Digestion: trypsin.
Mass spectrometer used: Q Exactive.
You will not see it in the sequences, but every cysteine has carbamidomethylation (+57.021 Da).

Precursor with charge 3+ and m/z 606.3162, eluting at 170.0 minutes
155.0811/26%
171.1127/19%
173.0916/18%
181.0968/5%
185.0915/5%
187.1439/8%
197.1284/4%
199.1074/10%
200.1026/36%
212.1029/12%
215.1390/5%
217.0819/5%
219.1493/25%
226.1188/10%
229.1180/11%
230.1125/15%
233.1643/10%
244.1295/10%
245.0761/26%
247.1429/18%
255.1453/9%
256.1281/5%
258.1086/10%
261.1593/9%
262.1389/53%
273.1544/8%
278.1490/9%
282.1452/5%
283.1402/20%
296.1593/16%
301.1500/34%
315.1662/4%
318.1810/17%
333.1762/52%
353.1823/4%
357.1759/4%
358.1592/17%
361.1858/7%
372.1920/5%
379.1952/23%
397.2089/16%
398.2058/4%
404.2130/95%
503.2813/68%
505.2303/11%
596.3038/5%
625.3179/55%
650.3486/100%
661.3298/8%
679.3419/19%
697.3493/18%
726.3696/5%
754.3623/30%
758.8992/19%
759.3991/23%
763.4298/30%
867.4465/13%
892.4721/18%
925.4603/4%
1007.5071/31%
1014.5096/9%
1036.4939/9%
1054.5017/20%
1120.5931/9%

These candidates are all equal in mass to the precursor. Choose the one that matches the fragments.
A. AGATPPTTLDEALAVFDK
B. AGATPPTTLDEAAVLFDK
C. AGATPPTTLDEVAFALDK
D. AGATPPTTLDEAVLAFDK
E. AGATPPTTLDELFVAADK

E; AGATPPTTLDELFVAADK.

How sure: 99%
Identified fragments: 155.0811 int AT-H2O, 171.1127 int VA, 173.0916 int AT, 181.0968 int TP-H2O, 187.1439 int TL-CO, 197.1284 int TL-H2O, 199.1074 int TP, 200.1026 b3, 212.1029 int GAT-H2O, 215.1390 int TL, 217.0819 int DE-CO, 219.1493 int FV-CO, 229.1180 int LD, 230.1125 int GAT, 233.1643 int LF-CO, 244.1295 y2-H2O, 245.0761 int DE, 247.1429 int FV, 258.1086 int AAD, 261.1593 int LF, 262.1389 y2, 273.1544 a4, 278.1490 int TPP-H2O, 283.1402 b4-H2O, 296.1593 int TPP, 301.1500 b4, 315.1662 y3-H2O, 318.1810 int FVA, 333.1762 y3, 357.1759 int VAAD, 358.1592 int LDE, 397.2089 int TPPT, 398.2058 b5, 404.2130 y4, 503.2813 y5, 505.2303 int DELF, 596.3038 b7, 625.3179 int PPTTLD, 650.3486 y6, 679.3419 b8-H2O, 697.3493 b8, 758.8992 y14²⁺, 759.3991 y14²⁺ 13C, 763.4298 y7, 892.4721 y8, 925.4603 b10, 1007.5071 y9, 1036.4939 b11-H2O, 1054.5017 b11, 1120.5931 y10